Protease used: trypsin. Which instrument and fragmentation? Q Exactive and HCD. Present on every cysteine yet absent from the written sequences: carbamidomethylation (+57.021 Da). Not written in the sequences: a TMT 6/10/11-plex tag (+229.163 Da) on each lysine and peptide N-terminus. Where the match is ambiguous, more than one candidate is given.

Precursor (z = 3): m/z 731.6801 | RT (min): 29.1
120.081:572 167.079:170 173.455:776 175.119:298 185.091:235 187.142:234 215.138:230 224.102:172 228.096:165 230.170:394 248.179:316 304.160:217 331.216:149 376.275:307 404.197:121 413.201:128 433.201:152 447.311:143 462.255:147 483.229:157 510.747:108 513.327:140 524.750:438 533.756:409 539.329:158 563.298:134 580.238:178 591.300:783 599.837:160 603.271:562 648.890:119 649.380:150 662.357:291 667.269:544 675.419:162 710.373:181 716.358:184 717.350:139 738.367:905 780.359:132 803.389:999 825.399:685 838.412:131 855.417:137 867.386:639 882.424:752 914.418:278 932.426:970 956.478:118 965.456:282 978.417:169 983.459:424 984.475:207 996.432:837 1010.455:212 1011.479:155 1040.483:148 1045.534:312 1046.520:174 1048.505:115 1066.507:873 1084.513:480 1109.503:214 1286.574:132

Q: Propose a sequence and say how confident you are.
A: TMEFSGTTIESLSM[Oxidation]EER (prob. 0.99)

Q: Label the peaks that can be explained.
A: 120.081 immonium F; 175.119 y1; 187.142 int TI-CO; 215.138 int TI; 230.170 tag ion; 304.160 y2; 331.216 b1; 433.201 y3; 462.255 b2; 563.298 a3; 580.238 y4; 591.300 b3; 603.271 y5-CH4SO; 667.269 y5; 710.373 a4; 716.358 y6-CH4SO; 738.367 b4; 780.359 y6; 803.389 y7-CH4SO; 825.399 b5; 867.386 y7; 882.424 b6; 932.426 y8-CH4SO; 965.456 b7-H2O; 978.417 y8-H2O; 983.459 b7; 996.432 y8; 1066.507 b8-H2O; 1084.513 b8; 1109.503 y9

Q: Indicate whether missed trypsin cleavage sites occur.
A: No missed cleavages.

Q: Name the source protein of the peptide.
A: 3-isopropylmalate dehydratase large subunit, chloroplastic (IIL1, Q94AR8), residues 271 to 287 (not unique: other genes encoding it, 2).

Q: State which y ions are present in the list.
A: y1, y2, y3, y4, y5, y6, y7, y8 and y9.